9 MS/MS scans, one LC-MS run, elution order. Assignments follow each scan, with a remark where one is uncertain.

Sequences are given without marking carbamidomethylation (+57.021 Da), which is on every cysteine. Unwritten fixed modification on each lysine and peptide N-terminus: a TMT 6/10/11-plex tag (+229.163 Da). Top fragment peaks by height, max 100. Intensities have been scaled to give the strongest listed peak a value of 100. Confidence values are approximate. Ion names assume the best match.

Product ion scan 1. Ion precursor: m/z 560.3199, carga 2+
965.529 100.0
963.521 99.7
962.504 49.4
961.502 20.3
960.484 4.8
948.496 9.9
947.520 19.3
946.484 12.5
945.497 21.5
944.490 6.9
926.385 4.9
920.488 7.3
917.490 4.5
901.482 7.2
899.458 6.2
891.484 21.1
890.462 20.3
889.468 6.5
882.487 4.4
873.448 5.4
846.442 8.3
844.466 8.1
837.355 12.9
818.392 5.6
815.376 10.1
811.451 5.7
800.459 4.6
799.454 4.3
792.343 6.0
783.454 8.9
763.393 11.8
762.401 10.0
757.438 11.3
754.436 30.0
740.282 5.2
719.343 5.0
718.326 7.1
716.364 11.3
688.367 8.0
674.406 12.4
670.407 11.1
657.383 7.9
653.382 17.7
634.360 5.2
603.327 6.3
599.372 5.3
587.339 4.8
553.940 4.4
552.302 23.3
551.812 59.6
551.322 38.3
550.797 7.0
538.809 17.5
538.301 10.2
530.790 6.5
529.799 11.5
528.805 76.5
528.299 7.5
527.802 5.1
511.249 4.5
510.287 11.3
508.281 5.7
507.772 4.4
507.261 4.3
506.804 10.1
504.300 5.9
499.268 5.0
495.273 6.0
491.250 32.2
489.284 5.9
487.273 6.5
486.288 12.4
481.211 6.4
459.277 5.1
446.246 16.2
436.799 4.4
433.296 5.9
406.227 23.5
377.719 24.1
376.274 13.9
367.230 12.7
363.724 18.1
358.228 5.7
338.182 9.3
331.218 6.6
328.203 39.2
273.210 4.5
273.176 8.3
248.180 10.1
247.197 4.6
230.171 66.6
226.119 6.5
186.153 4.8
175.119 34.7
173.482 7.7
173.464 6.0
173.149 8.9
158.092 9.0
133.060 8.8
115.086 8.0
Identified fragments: 175.119 y1 | 634.360 y6 | 762.401 y7 | 358.228 b1 | 486.288 b2 | 599.372 b3 | 670.407 b4 | 757.438 b5 | 844.466 b6 | 158.092 y1-17 | 653.382 b4-17 | 551.322 p-18^2 | 551.812 p-17^2 | 230.171 intact tag
Plausible peptides:
#1 QQLASSTR (85%)
Mods: only the fixed ones
Intensity explained: 20%
Neutral mass: 1118.625 Da

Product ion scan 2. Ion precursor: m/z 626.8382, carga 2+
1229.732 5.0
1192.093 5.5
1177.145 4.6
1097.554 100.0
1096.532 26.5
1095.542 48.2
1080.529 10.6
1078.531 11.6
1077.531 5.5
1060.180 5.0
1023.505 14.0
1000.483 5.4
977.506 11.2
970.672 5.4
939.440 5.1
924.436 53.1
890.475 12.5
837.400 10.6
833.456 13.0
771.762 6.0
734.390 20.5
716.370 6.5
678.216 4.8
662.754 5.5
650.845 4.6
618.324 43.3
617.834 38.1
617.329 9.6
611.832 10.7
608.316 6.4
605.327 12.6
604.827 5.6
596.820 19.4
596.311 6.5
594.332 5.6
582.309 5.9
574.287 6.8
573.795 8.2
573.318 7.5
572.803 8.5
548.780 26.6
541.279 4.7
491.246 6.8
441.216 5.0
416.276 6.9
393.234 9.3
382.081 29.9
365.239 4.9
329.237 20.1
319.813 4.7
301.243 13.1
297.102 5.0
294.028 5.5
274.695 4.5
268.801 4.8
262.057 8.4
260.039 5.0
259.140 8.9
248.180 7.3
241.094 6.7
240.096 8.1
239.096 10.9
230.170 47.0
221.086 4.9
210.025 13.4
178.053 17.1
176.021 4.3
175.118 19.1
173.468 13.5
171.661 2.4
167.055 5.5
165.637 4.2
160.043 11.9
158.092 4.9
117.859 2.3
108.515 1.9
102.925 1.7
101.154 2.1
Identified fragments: 175.118 y1 | 837.400 y9 | 924.436 y10 | 329.237 b1 | 734.390 b6 | 833.456 b7 | 890.475 b8 | 977.506 b9 | 158.092 y1-17 | 259.140 y2-17 | 716.370 b6-18 | 301.243 a1 | 617.834 p-18^2 | 618.324 p-17^2 | 230.170 intact tag
Plausible peptides:
#1 VSGSSSVGSTR (90%)
Mods: only the fixed ones
Intensity explained: 34%
Neutral mass: 1251.662 Da

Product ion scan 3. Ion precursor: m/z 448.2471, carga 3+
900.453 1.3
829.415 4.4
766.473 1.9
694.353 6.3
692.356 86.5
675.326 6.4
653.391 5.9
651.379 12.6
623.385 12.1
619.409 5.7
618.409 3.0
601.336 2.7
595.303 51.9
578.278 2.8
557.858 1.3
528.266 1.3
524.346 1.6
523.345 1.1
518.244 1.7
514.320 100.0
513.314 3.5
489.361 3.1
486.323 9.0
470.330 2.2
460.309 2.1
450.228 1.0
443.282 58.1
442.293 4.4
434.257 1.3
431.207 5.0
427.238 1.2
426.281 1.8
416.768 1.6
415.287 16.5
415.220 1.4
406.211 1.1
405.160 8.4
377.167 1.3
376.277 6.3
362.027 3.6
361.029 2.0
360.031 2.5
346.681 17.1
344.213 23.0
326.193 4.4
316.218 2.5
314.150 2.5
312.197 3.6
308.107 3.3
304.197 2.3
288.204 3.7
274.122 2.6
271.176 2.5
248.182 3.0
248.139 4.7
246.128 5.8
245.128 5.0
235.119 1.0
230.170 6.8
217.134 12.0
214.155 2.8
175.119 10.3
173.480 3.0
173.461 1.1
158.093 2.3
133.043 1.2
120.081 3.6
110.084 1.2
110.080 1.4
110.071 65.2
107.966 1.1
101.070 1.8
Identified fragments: 175.119 y1 | 288.204 y2 | 595.303 y4 | 692.356 y5 | 346.681 y5^2 | 829.415 y6 | 900.453 y7 | 344.213 b1 | 443.282 b2 | 514.320 b3 | 651.379 b4 | 326.193 b4^2 | 528.266 b7^2 | 158.093 y1-17 | 271.176 y2-17 | 431.207 y3-17 | 578.278 y4-17 | 675.326 y5-17 | 316.218 a1 | 415.287 a2 | 486.323 a3 | 623.385 a4 | 217.134 int(PF-28) | 235.119 int(HP) | 245.128 int(PF) | 246.128 int(CI-28) | 274.122 int(CI) | 308.107 int(FC) | 405.160 int(PFC) | 518.244 int(PFCI) | 110.071 imm H | 120.081 imm F | 133.043 imm C(cam) | 230.170 intact tag
Plausible peptides:
#1 NVAHPFCIR (95%)
Mods: only the fixed ones
Intensity explained: 85%
Neutral mass: 1341.719 Da

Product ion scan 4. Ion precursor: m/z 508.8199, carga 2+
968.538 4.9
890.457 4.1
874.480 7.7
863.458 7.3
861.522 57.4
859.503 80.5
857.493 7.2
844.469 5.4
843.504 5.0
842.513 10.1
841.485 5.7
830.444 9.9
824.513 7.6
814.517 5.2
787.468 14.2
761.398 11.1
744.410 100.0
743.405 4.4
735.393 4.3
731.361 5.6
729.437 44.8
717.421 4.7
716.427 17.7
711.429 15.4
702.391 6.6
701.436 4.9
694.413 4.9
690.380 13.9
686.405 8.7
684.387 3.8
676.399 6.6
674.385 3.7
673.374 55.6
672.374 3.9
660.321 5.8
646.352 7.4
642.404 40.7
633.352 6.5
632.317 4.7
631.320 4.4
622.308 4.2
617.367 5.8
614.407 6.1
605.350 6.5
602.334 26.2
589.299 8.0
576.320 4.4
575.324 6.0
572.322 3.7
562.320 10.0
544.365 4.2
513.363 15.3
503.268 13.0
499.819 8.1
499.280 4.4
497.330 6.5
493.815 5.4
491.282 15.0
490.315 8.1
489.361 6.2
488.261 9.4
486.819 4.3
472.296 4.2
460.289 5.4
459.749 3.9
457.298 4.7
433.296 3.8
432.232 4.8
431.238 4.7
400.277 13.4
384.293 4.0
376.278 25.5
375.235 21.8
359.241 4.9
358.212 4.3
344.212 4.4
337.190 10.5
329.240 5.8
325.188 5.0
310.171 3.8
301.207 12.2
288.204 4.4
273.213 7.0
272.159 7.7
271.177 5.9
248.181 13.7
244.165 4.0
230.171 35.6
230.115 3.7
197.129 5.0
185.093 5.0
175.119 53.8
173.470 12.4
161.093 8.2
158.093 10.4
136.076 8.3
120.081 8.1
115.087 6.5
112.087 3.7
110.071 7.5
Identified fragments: 175.119 y1 | 288.204 y2 | 375.235 y3 | 617.367 y5 | 716.427 y6 | 301.207 b1 | 400.277 b2 | 513.363 b3 | 642.404 b4 | 729.437 b5 | 842.513 b6 | 158.093 y1-17 | 271.177 y2-17 | 358.212 y3-17 | 711.429 b5-18 | 824.513 b6-18 | 273.213 a1 | 614.407 a4 | 701.436 a5 | 499.819 p-18^2 | 112.087 imm R-17 | 230.171 intact tag
Plausible peptides:
#1 AVLESIR (70%)
Neutral mass: 1015.625 Da

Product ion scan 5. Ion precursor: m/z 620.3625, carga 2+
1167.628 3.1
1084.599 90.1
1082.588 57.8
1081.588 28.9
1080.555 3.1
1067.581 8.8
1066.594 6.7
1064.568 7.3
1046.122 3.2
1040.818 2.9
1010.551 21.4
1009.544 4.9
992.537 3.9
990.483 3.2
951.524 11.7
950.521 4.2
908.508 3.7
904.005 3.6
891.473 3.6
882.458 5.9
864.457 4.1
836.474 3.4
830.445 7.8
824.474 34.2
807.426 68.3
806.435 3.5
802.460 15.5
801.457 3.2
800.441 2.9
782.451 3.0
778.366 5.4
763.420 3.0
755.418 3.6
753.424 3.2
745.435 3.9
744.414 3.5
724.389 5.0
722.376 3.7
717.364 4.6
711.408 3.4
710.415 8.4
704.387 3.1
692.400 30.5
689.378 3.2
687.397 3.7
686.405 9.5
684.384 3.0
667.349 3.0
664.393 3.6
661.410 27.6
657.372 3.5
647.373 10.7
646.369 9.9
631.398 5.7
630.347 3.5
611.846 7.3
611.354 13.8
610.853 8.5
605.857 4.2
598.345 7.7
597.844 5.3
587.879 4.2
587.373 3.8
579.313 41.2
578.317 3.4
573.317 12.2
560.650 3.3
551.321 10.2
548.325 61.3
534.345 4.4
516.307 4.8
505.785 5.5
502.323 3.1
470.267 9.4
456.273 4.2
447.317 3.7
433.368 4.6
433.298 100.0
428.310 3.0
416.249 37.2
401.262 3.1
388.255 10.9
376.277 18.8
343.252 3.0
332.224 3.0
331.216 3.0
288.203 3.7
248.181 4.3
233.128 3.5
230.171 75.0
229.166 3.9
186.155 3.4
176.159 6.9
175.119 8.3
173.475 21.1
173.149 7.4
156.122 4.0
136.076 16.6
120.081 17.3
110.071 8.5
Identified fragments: none made
Plausible peptides: unassigned
Neutral mass: 1238.710 Da

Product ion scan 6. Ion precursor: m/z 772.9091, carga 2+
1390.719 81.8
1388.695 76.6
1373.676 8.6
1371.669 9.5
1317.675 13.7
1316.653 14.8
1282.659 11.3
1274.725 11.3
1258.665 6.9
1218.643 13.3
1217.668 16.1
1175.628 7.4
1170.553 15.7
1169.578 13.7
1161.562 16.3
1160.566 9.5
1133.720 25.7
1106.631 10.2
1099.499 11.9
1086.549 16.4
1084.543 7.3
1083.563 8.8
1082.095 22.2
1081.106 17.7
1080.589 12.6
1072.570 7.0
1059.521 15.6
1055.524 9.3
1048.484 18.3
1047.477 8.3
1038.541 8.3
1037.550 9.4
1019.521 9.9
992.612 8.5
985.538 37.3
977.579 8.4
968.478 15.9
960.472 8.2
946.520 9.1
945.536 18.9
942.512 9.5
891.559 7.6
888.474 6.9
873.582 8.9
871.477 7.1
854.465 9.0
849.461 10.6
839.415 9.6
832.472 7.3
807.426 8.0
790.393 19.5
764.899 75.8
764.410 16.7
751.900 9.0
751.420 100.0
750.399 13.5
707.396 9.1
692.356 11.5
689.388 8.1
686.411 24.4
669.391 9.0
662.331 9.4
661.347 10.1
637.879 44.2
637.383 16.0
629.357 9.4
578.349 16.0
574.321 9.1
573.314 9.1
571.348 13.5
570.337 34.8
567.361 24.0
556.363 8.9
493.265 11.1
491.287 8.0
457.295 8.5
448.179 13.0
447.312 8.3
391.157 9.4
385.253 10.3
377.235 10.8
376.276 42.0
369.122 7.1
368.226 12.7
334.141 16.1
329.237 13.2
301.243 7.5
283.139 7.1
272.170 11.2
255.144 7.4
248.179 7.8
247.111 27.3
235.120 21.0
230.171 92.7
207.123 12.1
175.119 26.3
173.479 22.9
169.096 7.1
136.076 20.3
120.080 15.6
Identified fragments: none made
Plausible peptides: no confident match
Neutral mass: 1543.804 Da

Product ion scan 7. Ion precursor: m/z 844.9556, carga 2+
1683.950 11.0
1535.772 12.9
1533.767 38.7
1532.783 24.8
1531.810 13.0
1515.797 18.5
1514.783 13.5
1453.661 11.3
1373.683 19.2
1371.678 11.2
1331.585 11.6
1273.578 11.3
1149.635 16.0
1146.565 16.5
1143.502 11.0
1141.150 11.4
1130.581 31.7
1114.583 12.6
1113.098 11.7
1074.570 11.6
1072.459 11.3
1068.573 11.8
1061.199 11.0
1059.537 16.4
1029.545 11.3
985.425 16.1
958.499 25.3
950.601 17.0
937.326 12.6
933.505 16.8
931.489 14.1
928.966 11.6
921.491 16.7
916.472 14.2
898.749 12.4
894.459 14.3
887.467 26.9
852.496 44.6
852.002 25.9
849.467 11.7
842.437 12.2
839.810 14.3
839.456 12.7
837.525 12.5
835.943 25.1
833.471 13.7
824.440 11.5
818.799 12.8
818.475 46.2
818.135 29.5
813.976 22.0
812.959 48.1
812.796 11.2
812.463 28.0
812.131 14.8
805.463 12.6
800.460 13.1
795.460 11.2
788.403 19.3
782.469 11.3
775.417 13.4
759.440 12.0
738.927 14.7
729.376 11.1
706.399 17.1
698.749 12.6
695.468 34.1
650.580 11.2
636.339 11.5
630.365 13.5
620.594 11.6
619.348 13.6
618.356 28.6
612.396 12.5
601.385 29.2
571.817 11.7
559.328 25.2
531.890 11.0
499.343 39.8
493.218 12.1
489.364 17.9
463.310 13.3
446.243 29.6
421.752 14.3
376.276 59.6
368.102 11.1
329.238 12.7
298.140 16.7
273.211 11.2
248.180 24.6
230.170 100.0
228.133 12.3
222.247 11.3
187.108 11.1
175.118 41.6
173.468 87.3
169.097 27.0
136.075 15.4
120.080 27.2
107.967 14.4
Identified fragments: 175.118 y1 | 931.489 y8 | 1059.537 y9 | 1130.581 y10 | 446.243 b2 | 559.328 b3 | 630.365 b4 | 887.467 b6 | 958.499 b7 | 1514.783 b12 | 835.943 p-18^2 | 230.170 intact tag | 1515.797 b12 M+1
Plausible peptides:
#1 SELAQEASQLLDR (85%)
Mods: only the fixed ones
Intensity explained: 20%
Neutral mass: 1687.897 Da

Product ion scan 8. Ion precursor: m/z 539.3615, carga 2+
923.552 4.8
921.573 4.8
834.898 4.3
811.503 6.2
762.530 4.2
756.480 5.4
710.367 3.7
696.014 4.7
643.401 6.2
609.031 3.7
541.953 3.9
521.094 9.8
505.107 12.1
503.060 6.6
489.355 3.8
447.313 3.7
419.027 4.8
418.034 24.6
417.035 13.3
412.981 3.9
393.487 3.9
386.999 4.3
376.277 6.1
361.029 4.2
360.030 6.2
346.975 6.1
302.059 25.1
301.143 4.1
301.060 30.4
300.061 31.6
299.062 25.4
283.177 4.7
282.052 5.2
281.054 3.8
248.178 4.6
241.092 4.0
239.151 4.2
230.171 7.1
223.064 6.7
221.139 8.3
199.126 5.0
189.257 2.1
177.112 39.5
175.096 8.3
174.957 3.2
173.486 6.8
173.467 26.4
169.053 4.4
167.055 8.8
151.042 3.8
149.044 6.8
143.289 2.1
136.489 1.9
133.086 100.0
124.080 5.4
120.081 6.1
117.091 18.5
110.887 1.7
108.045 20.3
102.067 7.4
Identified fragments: none made
Plausible peptides: unassigned
Neutral mass: 1076.708 Da

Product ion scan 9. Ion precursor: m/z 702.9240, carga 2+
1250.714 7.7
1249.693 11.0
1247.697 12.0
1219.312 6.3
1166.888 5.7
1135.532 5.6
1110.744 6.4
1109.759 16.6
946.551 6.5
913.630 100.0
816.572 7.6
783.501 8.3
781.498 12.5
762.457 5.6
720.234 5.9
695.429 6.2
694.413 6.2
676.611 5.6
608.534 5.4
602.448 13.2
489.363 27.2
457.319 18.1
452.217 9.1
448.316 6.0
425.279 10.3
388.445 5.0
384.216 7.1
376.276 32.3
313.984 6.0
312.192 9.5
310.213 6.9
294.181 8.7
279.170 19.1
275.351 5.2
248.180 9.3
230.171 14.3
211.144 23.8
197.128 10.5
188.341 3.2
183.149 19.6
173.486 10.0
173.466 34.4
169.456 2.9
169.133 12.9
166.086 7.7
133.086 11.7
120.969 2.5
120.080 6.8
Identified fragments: none made
Plausible peptides: unassigned
Neutral mass: 1403.833 Da

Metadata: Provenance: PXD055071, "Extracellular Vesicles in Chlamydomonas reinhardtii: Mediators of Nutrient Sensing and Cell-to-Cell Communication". Sampled organism(s): Chlamydomonas reinhardtii. The study examines extracellular vesicles released by the green microalga Chlamydomonas reinhardtii at different growth stages and under nitrogen depletion. EV proteomes were compared across logarithmic growth, nitrogen depletion and plateau (stationary) stage cultures, each in triplicate. For digestion, trypsin was used. Acquired on Orbitrap Fusion with HCD.